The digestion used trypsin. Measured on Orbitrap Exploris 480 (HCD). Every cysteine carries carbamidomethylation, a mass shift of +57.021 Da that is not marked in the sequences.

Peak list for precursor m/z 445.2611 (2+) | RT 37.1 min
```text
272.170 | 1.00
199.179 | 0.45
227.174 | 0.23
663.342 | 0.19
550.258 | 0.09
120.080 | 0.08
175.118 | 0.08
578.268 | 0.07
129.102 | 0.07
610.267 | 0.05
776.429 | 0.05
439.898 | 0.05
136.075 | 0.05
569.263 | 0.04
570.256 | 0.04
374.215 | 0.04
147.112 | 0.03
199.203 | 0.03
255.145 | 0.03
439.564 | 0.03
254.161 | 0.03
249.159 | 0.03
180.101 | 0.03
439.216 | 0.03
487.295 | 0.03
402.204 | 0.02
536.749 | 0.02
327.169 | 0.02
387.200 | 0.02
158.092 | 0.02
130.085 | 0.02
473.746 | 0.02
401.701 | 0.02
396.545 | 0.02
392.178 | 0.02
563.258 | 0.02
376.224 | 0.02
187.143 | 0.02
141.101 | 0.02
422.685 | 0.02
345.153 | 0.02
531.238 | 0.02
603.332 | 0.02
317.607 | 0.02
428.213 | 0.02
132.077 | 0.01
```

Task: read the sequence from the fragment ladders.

With m/z 445.2611 and charge 2+, the precursor has a neutral mass of 888.508 Da.

y series, C-terminal residue first, counted from water plus a proton (19.018):
y1 175.118: +156.100 = R
y2 272.170: +97.052 = P
y3 387.200: +115.030 = D
y4 550.258: +163.058 = Y
y5 663.342: +113.084 = L/I
y6 776.429: +113.087 = L/I
Gap between the last y ion and the whole peptide (MH+): 113.09 = L/I

The match is the peptide LLIYDPR. Its calculated mass is 888.507 Da. These steps cannot tell L from I.

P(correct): 0.99
Fragment annotation:
- 136.075: imm(Y)
- 158.092: y1-17
- 175.118: y1
- 199.179: a2
- 227.174: b2
- 254.161: y2-18
- 255.145: y2-17
- 272.170: y2
- 387.200: y3
- 392.178: IYD internal
- 550.258: y4
- 663.342: y5
- 776.429: y6